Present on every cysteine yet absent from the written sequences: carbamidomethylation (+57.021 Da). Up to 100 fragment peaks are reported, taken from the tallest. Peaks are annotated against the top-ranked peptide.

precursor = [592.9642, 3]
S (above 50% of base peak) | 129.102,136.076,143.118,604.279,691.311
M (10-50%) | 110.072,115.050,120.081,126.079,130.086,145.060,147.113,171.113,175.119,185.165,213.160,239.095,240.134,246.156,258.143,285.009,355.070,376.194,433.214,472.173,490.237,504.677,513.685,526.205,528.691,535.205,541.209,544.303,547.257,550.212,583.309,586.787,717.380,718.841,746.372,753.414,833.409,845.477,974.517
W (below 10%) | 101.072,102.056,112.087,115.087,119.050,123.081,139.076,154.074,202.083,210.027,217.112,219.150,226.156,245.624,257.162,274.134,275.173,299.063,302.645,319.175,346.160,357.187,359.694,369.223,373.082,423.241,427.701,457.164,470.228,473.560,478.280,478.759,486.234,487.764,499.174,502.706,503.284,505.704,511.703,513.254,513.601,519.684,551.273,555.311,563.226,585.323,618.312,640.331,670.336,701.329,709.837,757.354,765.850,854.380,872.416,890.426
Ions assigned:
y1 +R	175.12
y3 +GS	319.18
y4 +G	376.19
y5 +G	433.21
y5(2+)	217.11
y6 +G	490.24
y6(2+)	245.62
y7 +G	547.26
y7(2+)	274.13
y8 +G	604.28
y8(2+)	302.65
y9 +S	691.31
y9(2+)	346.16
y10 +Y	854.38
y15(2+)	718.84
b1 +[Acetyl]-K	171.11
y15-18(2+)	709.84
b5-17(2+)	275.17
a1	143.12
internal SGG	202.08
internal PKED	470.23
internal PKEDI	583.31
internal PKEDIY	746.37
imm E	102.06
imm R-17	112.09
imm Y	136.08
Proposed peptides: {"[Acetyl]-KAVPKEDIYSGGGGGGSR": 0.90}
Modified residues: acetylation on the N-terminus; Molecular formula: C75H121N23O27; Error: -5.3 ppm; Intensity explained: 44%; Protein's organism: Homo sapiens; Observed mass: 1775.871 Da; Residues the ladder does not order: A2-V3, P4-I8, G16-S17

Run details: Source species: Homo sapiens. Recorded for this sample: strain: primary erythroid progenitor (CFU-E) cells; material: whole cell lysate; clinical group: healthy donor; treatment: unstimulated, growth factor deprived; method: label-free LC-MS/MS, Q Exactive. Proteins were subjected to digestion with trypsin. Fragmentation was carried out by HCD.